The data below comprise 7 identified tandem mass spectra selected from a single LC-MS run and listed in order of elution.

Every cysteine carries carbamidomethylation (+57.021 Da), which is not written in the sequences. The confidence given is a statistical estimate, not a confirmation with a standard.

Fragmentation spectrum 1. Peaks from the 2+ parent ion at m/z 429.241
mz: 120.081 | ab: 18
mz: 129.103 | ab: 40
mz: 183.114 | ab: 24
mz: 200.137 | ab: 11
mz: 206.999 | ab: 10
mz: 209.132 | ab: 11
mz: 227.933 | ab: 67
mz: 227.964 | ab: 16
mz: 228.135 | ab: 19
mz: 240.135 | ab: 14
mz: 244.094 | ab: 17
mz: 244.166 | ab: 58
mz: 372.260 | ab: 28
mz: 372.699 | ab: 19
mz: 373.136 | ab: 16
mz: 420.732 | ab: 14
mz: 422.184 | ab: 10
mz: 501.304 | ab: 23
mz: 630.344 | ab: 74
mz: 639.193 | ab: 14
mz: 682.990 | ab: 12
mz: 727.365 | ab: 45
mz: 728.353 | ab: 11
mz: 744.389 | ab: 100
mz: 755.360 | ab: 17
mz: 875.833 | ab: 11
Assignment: LNEEKPK
Estimated confidence: near certain, 99%
Modifications: none
Ion assignments:
mz: 120.081 | ab: 18 | assignment: unassigned
mz: 129.103 | ab: 40 | assignment: y1-H2O
mz: 183.114 | ab: 24 | assignment: unassigned
mz: 200.137 | ab: 11 | assignment: a2
mz: 206.999 | ab: 10 | assignment: unassigned
mz: 209.132 | ab: 11 | assignment: unassigned
mz: 227.933 | ab: 67 | assignment: unassigned
mz: 227.964 | ab: 16 | assignment: unassigned
mz: 228.135 | ab: 19 | assignment: b2
mz: 240.135 | ab: 14 | assignment: unassigned
mz: 244.094 | ab: 17 | assignment: int. NE
mz: 244.166 | ab: 58 | assignment: y2
mz: 372.260 | ab: 28 | assignment: y3
mz: 372.699 | ab: 19 | assignment: y6²⁺
mz: 373.136 | ab: 16 | assignment: int. NEE
mz: 420.732 | ab: 14 | assignment: unassigned
mz: 422.184 | ab: 10 | assignment: unassigned
mz: 501.304 | ab: 23 | assignment: y4
mz: 630.344 | ab: 74 | assignment: y5
mz: 639.193 | ab: 14 | assignment: unassigned
mz: 682.990 | ab: 12 | assignment: unassigned
mz: 727.365 | ab: 45 | assignment: y6-NH3
mz: 728.353 | ab: 11 | assignment: unassigned
mz: 744.389 | ab: 100 | assignment: y6
mz: 755.360 | ab: 17 | assignment: unassigned
mz: 875.833 | ab: 11 | assignment: unassigned

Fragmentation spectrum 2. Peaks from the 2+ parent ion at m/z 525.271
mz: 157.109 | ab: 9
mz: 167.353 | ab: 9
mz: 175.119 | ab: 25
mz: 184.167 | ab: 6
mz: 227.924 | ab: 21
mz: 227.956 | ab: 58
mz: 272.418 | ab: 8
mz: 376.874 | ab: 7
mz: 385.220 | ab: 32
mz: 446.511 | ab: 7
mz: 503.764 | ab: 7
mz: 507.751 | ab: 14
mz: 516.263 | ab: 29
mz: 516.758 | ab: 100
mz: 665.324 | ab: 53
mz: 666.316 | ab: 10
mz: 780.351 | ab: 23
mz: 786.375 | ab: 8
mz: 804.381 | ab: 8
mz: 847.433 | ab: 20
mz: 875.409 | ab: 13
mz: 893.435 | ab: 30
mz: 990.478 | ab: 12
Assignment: RLDTSSGSAR
Estimated confidence: near certain, 99%
Modifications: none
Ion assignments:
mz: 157.109 | ab: 9 | assignment: y1-H2O
mz: 167.353 | ab: 9 | assignment: unassigned
mz: 175.119 | ab: 25 | assignment: y1
mz: 184.167 | ab: 6 | assignment: unassigned
mz: 227.924 | ab: 21 | assignment: unassigned
mz: 227.956 | ab: 58 | assignment: unassigned
mz: 272.418 | ab: 8 | assignment: unassigned
mz: 376.874 | ab: 7 | assignment: unassigned
mz: 385.220 | ab: 32 | assignment: b3
mz: 446.511 | ab: 7 | assignment: unassigned
mz: 503.764 | ab: 7 | assignment: unassigned
mz: 507.751 | ab: 14 | assignment: unassigned
mz: 516.263 | ab: 29 | assignment: p-H2O²⁺
mz: 516.758 | ab: 100 | assignment: p-NH3²⁺
mz: 665.324 | ab: 53 | assignment: y7
mz: 666.316 | ab: 10 | assignment: unassigned
mz: 780.351 | ab: 23 | assignment: y8
mz: 786.375 | ab: 8 | assignment: b8-H2O
mz: 804.381 | ab: 8 | assignment: b8
mz: 847.433 | ab: 20 | assignment: unassigned
mz: 875.409 | ab: 13 | assignment: unassigned
mz: 893.435 | ab: 30 | assignment: y9
mz: 990.478 | ab: 12 | assignment: unassigned

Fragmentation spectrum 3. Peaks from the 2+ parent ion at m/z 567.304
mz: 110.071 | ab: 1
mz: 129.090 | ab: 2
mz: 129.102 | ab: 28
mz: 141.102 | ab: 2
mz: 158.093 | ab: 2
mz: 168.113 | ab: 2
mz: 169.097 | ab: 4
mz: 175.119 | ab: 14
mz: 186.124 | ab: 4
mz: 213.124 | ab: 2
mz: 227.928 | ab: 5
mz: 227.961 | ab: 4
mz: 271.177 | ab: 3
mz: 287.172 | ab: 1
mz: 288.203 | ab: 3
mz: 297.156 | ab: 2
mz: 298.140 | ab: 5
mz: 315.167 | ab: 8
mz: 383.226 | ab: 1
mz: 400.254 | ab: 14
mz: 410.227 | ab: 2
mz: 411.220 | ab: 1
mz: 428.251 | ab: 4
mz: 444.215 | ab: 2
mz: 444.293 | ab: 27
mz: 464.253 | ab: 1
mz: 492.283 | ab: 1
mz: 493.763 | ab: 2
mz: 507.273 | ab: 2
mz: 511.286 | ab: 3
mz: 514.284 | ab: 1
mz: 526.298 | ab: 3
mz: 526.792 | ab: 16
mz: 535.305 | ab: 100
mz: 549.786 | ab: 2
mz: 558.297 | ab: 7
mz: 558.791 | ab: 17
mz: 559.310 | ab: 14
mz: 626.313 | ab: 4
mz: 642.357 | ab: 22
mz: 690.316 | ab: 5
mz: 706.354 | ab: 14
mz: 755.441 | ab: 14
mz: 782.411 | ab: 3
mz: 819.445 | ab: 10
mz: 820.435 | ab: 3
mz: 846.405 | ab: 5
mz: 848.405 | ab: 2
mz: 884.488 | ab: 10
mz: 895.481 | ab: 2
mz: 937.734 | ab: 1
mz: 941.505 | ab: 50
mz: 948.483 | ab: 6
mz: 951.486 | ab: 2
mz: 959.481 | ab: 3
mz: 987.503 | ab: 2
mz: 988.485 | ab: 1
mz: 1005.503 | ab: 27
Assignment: KGEIM(+15.99)DGVIR
Estimated confidence: near certain, 99%
Modifications: oxidation on M5
Ion assignments:
mz: 110.071 | ab: 1 | assignment: unassigned
mz: 129.090 | ab: 2 | assignment: unassigned
mz: 129.102 | ab: 28 | assignment: unassigned
mz: 141.102 | ab: 2 | assignment: unassigned
mz: 158.093 | ab: 2 | assignment: y1-NH3
mz: 168.113 | ab: 2 | assignment: b2-H2O
mz: 169.097 | ab: 4 | assignment: b2-NH3
mz: 175.119 | ab: 14 | assignment: y1
mz: 186.124 | ab: 4 | assignment: b2
mz: 213.124 | ab: 2 | assignment: unassigned
mz: 227.928 | ab: 5 | assignment: unassigned
mz: 227.961 | ab: 4 | assignment: unassigned
mz: 271.177 | ab: 3 | assignment: y2-NH3
mz: 287.172 | ab: 1 | assignment: a3
mz: 288.203 | ab: 3 | assignment: y2
mz: 297.156 | ab: 2 | assignment: b3-H2O
mz: 298.140 | ab: 5 | assignment: b3-NH3
mz: 315.167 | ab: 8 | assignment: b3
mz: 383.226 | ab: 1 | assignment: unassigned
mz: 400.254 | ab: 14 | assignment: a4
mz: 410.227 | ab: 2 | assignment: y7²⁺
mz: 411.220 | ab: 1 | assignment: b4-NH3
mz: 428.251 | ab: 4 | assignment: b4
mz: 444.215 | ab: 2 | assignment: unassigned
mz: 444.293 | ab: 27 | assignment: y4
mz: 464.253 | ab: 1 | assignment: unassigned
mz: 492.283 | ab: 1 | assignment: unassigned
mz: 493.763 | ab: 2 | assignment: unassigned
mz: 507.273 | ab: 2 | assignment: unassigned
mz: 511.286 | ab: 3 | assignment: b5-CH4SO
mz: 514.284 | ab: 1 | assignment: unassigned
mz: 526.298 | ab: 3 | assignment: unassigned
mz: 526.792 | ab: 16 | assignment: unassigned
mz: 535.305 | ab: 100 | assignment: p-CH4SO²⁺
mz: 549.786 | ab: 2 | assignment: unassigned
mz: 558.297 | ab: 7 | assignment: p-H2O²⁺
mz: 558.791 | ab: 17 | assignment: p-NH3²⁺
mz: 559.310 | ab: 14 | assignment: unassigned
mz: 626.313 | ab: 4 | assignment: b6-CH4SO
mz: 642.357 | ab: 22 | assignment: y6-CH4SO
mz: 690.316 | ab: 5 | assignment: b6
mz: 706.354 | ab: 14 | assignment: y6
mz: 755.441 | ab: 14 | assignment: y7-CH4SO
mz: 782.411 | ab: 3 | assignment: unassigned
mz: 819.445 | ab: 10 | assignment: y7
mz: 820.435 | ab: 3 | assignment: unassigned
mz: 846.405 | ab: 5 | assignment: b8
mz: 848.405 | ab: 2 | assignment: unassigned
mz: 884.488 | ab: 10 | assignment: y8-CH4SO
mz: 895.481 | ab: 2 | assignment: unassigned
mz: 937.734 | ab: 1 | assignment: unassigned
mz: 941.505 | ab: 50 | assignment: y9-CH4SO
mz: 948.483 | ab: 6 | assignment: y8
mz: 951.486 | ab: 2 | assignment: unassigned
mz: 959.481 | ab: 3 | assignment: b9
mz: 987.503 | ab: 2 | assignment: y9-H2O
mz: 988.485 | ab: 1 | assignment: y9-NH3
mz: 1005.503 | ab: 27 | assignment: y9

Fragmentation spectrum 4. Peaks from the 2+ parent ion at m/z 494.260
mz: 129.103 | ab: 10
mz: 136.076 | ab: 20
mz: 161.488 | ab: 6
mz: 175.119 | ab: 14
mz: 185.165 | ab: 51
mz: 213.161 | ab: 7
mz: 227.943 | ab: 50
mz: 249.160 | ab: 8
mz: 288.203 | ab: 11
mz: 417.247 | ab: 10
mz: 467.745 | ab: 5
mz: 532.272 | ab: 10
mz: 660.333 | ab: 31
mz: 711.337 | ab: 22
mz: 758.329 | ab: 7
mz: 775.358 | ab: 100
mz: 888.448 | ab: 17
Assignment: VIDQDEIR
Estimated confidence: near certain, 99%
Modifications: none
Ion assignments:
mz: 129.103 | ab: 10 | assignment: unassigned
mz: 136.076 | ab: 20 | assignment: unassigned
mz: 161.488 | ab: 6 | assignment: unassigned
mz: 175.119 | ab: 14 | assignment: y1
mz: 185.165 | ab: 51 | assignment: a2
mz: 213.161 | ab: 7 | assignment: b2
mz: 227.943 | ab: 50 | assignment: unassigned
mz: 249.160 | ab: 8 | assignment: unassigned
mz: 288.203 | ab: 11 | assignment: y2
mz: 417.247 | ab: 10 | assignment: y3
mz: 467.745 | ab: 5 | assignment: unassigned
mz: 532.272 | ab: 10 | assignment: y4
mz: 660.333 | ab: 31 | assignment: y5
mz: 711.337 | ab: 22 | assignment: unassigned
mz: 758.329 | ab: 7 | assignment: y6-NH3
mz: 775.358 | ab: 100 | assignment: y6
mz: 888.448 | ab: 17 | assignment: y7

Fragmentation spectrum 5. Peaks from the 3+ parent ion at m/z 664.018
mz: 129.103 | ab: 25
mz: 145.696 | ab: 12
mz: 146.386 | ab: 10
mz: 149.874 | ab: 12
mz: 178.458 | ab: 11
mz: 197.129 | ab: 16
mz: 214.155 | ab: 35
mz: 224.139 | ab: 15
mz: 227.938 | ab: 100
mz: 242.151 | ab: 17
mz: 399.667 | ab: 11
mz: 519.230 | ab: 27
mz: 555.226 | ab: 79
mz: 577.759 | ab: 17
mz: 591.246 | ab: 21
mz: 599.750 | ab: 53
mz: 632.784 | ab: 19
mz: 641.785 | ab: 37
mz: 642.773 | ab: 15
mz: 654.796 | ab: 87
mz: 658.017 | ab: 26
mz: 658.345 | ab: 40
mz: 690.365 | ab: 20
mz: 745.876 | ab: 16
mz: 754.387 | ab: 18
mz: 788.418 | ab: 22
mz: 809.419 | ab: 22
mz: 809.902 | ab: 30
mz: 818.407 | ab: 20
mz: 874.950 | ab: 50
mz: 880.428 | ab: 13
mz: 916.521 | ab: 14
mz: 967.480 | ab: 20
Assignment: QILQENYGQKDAEKVAR
Estimated confidence: very likely, 90%
Modifications: none
Ion assignments:
mz: 129.103 | ab: 25 | assignment: unassigned
mz: 145.696 | ab: 12 | assignment: unassigned
mz: 146.386 | ab: 10 | assignment: unassigned
mz: 149.874 | ab: 12 | assignment: unassigned
mz: 178.458 | ab: 11 | assignment: unassigned
mz: 197.129 | ab: 16 | assignment: unassigned
mz: 214.155 | ab: 35 | assignment: a2
mz: 224.139 | ab: 15 | assignment: b2-H2O
mz: 227.938 | ab: 100 | assignment: unassigned
mz: 242.151 | ab: 17 | assignment: b2
mz: 399.667 | ab: 11 | assignment: unassigned
mz: 519.230 | ab: 27 | assignment: unassigned
mz: 555.226 | ab: 79 | assignment: unassigned
mz: 577.759 | ab: 17 | assignment: unassigned
mz: 591.246 | ab: 21 | assignment: unassigned
mz: 599.750 | ab: 53 | assignment: unassigned
mz: 632.784 | ab: 19 | assignment: unassigned
mz: 641.785 | ab: 37 | assignment: unassigned
mz: 642.773 | ab: 15 | assignment: unassigned
mz: 654.796 | ab: 87 | assignment: unassigned
mz: 658.017 | ab: 26 | assignment: p-H2O³⁺
mz: 658.345 | ab: 40 | assignment: p-NH3³⁺
mz: 690.365 | ab: 20 | assignment: unassigned
mz: 745.876 | ab: 16 | assignment: y13-NH3²⁺
mz: 754.387 | ab: 18 | assignment: y13²⁺
mz: 788.418 | ab: 22 | assignment: y7
mz: 809.419 | ab: 22 | assignment: unassigned
mz: 809.902 | ab: 30 | assignment: y14-NH3²⁺
mz: 818.407 | ab: 20 | assignment: y14²⁺
mz: 874.950 | ab: 50 | assignment: y15²⁺
mz: 880.428 | ab: 13 | assignment: unassigned
mz: 916.521 | ab: 14 | assignment: y8
mz: 967.480 | ab: 20 | assignment: unassigned

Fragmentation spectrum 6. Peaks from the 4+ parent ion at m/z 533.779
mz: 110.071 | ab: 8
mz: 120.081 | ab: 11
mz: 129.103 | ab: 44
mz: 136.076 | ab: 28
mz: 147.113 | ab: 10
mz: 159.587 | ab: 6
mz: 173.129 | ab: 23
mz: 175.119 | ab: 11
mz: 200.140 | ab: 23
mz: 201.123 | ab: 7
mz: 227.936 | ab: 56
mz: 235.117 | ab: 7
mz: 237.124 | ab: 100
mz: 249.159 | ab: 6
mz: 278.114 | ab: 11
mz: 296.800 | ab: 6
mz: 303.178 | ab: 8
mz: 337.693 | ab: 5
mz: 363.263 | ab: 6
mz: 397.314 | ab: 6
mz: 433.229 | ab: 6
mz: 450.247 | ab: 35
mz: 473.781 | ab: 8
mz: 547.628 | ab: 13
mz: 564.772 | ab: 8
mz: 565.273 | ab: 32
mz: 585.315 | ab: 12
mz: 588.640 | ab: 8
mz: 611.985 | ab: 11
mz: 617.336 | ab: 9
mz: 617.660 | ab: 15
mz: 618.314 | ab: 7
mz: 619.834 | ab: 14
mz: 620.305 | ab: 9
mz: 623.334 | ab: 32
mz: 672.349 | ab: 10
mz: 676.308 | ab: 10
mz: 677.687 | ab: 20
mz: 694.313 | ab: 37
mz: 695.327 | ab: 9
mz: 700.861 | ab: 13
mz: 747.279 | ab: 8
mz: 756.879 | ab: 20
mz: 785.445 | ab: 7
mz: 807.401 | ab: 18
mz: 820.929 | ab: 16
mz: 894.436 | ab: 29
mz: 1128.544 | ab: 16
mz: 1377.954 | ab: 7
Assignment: TYNLKKQQPHSLEDFQR
Estimated confidence: near certain, 99%
Modifications: none
Ion assignments:
mz: 110.071 | ab: 8 | assignment: immonium H
mz: 120.081 | ab: 11 | assignment: immonium F
mz: 129.103 | ab: 44 | assignment: unassigned
mz: 136.076 | ab: 28 | assignment: immonium Y
mz: 147.113 | ab: 10 | assignment: unassigned
mz: 159.587 | ab: 6 | assignment: unassigned
mz: 173.129 | ab: 23 | assignment: int. SL-CO
mz: 175.119 | ab: 11 | assignment: y1
mz: 200.140 | ab: 23 | assignment: unassigned
mz: 201.123 | ab: 7 | assignment: int. SL
mz: 227.936 | ab: 56 | assignment: unassigned
mz: 235.117 | ab: 7 | assignment: int. PH
mz: 237.124 | ab: 100 | assignment: a2
mz: 249.159 | ab: 6 | assignment: unassigned
mz: 278.114 | ab: 11 | assignment: int. YN
mz: 296.800 | ab: 6 | assignment: unassigned
mz: 303.178 | ab: 8 | assignment: y2
mz: 337.693 | ab: 5 | assignment: unassigned
mz: 363.263 | ab: 6 | assignment: unassigned
mz: 397.314 | ab: 6 | assignment: unassigned
mz: 433.229 | ab: 6 | assignment: unassigned
mz: 450.247 | ab: 35 | assignment: y3
mz: 473.781 | ab: 8 | assignment: unassigned
mz: 547.628 | ab: 13 | assignment: y13³⁺
mz: 564.772 | ab: 8 | assignment: y9²⁺
mz: 565.273 | ab: 32 | assignment: y4
mz: 585.315 | ab: 12 | assignment: y14³⁺
mz: 588.640 | ab: 8 | assignment: unassigned
mz: 611.985 | ab: 11 | assignment: unassigned
mz: 617.336 | ab: 9 | assignment: unassigned
mz: 617.660 | ab: 15 | assignment: unassigned
mz: 618.314 | ab: 7 | assignment: unassigned
mz: 619.834 | ab: 14 | assignment: b10²⁺
mz: 620.305 | ab: 9 | assignment: unassigned
mz: 623.334 | ab: 32 | assignment: y15³⁺
mz: 672.349 | ab: 10 | assignment: unassigned
mz: 676.308 | ab: 10 | assignment: y5-H2O
mz: 677.687 | ab: 20 | assignment: y16³⁺
mz: 694.313 | ab: 37 | assignment: y5
mz: 695.327 | ab: 9 | assignment: unassigned
mz: 700.861 | ab: 13 | assignment: unassigned
mz: 747.279 | ab: 8 | assignment: unassigned
mz: 756.879 | ab: 20 | assignment: y12²⁺
mz: 785.445 | ab: 7 | assignment: unassigned
mz: 807.401 | ab: 18 | assignment: y6
mz: 820.929 | ab: 16 | assignment: y13²⁺
mz: 894.436 | ab: 29 | assignment: y7
mz: 1128.544 | ab: 16 | assignment: y9
mz: 1377.954 | ab: 7 | assignment: unassigned

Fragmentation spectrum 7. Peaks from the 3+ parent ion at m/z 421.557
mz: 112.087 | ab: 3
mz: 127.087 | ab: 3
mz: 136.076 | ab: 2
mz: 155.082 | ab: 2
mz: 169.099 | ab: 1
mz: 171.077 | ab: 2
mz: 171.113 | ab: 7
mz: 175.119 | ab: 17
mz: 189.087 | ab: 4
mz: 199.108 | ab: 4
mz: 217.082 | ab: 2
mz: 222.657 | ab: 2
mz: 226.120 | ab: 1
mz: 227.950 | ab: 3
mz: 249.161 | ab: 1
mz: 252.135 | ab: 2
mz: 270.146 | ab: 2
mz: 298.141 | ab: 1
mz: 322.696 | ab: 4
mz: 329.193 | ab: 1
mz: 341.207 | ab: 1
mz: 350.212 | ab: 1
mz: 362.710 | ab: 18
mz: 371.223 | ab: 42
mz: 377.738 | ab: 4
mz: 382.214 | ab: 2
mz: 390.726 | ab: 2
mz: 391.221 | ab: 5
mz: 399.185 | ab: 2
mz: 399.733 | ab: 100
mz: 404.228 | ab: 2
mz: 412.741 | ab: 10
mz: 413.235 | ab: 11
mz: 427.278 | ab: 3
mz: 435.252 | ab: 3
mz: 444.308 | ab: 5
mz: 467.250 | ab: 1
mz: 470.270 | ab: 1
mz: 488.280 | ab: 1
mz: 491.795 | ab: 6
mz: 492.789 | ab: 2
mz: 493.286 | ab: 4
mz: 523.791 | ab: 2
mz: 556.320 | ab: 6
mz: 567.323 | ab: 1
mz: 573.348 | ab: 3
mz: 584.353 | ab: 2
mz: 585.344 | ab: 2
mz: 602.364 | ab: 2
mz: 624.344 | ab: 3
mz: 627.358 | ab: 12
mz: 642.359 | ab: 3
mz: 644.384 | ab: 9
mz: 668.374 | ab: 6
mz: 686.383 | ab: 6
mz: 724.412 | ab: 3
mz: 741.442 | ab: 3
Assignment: SEIDM(+15.99)LNIRR
Estimated confidence: very likely, 90%
Modifications: oxidation on M5
Ion assignments:
mz: 112.087 | ab: 3 | assignment: immonium R-NH3
mz: 127.087 | ab: 3 | assignment: unassigned
mz: 136.076 | ab: 2 | assignment: unassigned
mz: 155.082 | ab: 2 | assignment: unassigned
mz: 169.099 | ab: 1 | assignment: unassigned
mz: 171.077 | ab: 2 | assignment: unassigned
mz: 171.113 | ab: 7 | assignment: unassigned
mz: 175.119 | ab: 17 | assignment: y1
mz: 189.087 | ab: 4 | assignment: a2
mz: 199.108 | ab: 4 | assignment: unassigned
mz: 217.082 | ab: 2 | assignment: b2
mz: 222.657 | ab: 2 | assignment: y3²⁺
mz: 226.120 | ab: 1 | assignment: unassigned
mz: 227.950 | ab: 3 | assignment: unassigned
mz: 249.161 | ab: 1 | assignment: unassigned
mz: 252.135 | ab: 2 | assignment: unassigned
mz: 270.146 | ab: 2 | assignment: unassigned
mz: 298.141 | ab: 1 | assignment: unassigned
mz: 322.696 | ab: 4 | assignment: unassigned
mz: 329.193 | ab: 1 | assignment: unassigned
mz: 341.207 | ab: 1 | assignment: unassigned
mz: 350.212 | ab: 1 | assignment: unassigned
mz: 362.710 | ab: 18 | assignment: unassigned
mz: 371.223 | ab: 42 | assignment: unassigned
mz: 377.738 | ab: 4 | assignment: unassigned
mz: 382.214 | ab: 2 | assignment: unassigned
mz: 390.726 | ab: 2 | assignment: unassigned
mz: 391.221 | ab: 5 | assignment: unassigned
mz: 399.185 | ab: 2 | assignment: unassigned
mz: 399.733 | ab: 100 | assignment: unassigned
mz: 404.228 | ab: 2 | assignment: unassigned
mz: 412.741 | ab: 10 | assignment: unassigned
mz: 413.235 | ab: 11 | assignment: unassigned
mz: 427.278 | ab: 3 | assignment: y3-NH3
mz: 435.252 | ab: 3 | assignment: y7-CH4SO²⁺
mz: 444.308 | ab: 5 | assignment: y3
mz: 467.250 | ab: 1 | assignment: y7²⁺
mz: 470.270 | ab: 1 | assignment: unassigned
mz: 488.280 | ab: 1 | assignment: unassigned
mz: 491.795 | ab: 6 | assignment: y8-CH4SO²⁺
mz: 492.789 | ab: 2 | assignment: unassigned
mz: 493.286 | ab: 4 | assignment: unassigned
mz: 523.791 | ab: 2 | assignment: y8²⁺
mz: 556.320 | ab: 6 | assignment: unassigned
mz: 567.323 | ab: 1 | assignment: unassigned
mz: 573.348 | ab: 3 | assignment: unassigned
mz: 584.353 | ab: 2 | assignment: unassigned
mz: 585.344 | ab: 2 | assignment: unassigned
mz: 602.364 | ab: 2 | assignment: unassigned
mz: 624.344 | ab: 3 | assignment: unassigned
mz: 627.358 | ab: 12 | assignment: unassigned
mz: 642.359 | ab: 3 | assignment: unassigned
mz: 644.384 | ab: 9 | assignment: unassigned
mz: 668.374 | ab: 6 | assignment: unassigned
mz: 686.383 | ab: 6 | assignment: unassigned
mz: 724.412 | ab: 3 | assignment: unassigned
mz: 741.442 | ab: 3 | assignment: unassigned

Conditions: Species listed for the study: Mus musculus and Heterocephalus glaber. Sample conditions: extract: in-gel tryptic digest. Protease: trypsin. The spectra come from Orbitrap Exploris 480, and fragmentation was by HCD.